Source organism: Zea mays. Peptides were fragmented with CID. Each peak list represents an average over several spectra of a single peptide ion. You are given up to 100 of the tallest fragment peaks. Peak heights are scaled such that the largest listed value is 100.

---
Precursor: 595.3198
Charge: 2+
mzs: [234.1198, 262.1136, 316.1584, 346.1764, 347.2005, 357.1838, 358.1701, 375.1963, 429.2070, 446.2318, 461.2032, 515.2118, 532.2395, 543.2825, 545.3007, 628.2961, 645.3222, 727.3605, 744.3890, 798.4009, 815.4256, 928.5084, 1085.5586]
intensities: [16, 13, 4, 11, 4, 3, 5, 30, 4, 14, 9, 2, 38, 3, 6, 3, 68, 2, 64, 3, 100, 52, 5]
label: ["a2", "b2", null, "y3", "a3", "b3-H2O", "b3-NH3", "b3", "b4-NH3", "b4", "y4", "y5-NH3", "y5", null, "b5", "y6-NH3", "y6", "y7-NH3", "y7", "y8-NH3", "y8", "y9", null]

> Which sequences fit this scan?
NFLAVLADNGR [0.99]

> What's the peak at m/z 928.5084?
That's y9 at m/z 928.5084, in other words the last 9 residues (LAVLADNGR), charge 1+.

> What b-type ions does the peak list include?
b2, b3, b4 and b5.